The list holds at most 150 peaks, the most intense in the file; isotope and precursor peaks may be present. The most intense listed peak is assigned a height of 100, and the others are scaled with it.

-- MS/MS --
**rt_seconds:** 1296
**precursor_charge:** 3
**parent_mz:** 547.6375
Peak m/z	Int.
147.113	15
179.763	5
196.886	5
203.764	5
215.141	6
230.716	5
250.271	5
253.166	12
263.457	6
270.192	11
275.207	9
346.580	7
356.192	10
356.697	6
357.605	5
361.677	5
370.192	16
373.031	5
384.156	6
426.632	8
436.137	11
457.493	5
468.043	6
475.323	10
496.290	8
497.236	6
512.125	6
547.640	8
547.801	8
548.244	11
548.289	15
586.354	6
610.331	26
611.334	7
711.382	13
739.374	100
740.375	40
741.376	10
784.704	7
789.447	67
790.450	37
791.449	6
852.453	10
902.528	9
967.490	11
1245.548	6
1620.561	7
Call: IRPENEIGQESIKK, 0.99
Mass error: +0.8 ppm
Intensity explained: 70%
Backbone bonds with an ion: 8 of 13
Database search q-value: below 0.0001
Source protein: Tetratricopeptide repeat protein (Fjoh_4866, A5FA96)
Precursor neutral mass: 1639.891 Da
Matched peaks:
147.11: y1
253.17: b2-NH3
270.19: b2
275.21: y2
361.68: b6-NH3++
370.19: b6++
475.32: y4
496.29: b4
547.64: prec+++
586.35: y5-H2O
610.33: b5
611.33: b5 isotope
711.38: a6
739.37: b6
740.38: b6 isotope
741.38: b6 2nd isotope
789.45: y7
790.45: y7 isotope
791.45: y7 2nd isotope
852.45: b7
902.53: y8

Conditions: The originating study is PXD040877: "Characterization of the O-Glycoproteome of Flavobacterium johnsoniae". Species sampled: Flavobacterium johnsoniae UW101. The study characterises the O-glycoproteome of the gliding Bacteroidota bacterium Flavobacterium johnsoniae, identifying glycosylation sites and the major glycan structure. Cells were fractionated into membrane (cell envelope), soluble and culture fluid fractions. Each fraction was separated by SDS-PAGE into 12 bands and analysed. Sample details: strain: UW101; extract: SDS-PAGE gel bands, trypsin digest. Proteolysis: trypsin. The instrument was Orbitrap Fusion Lumos.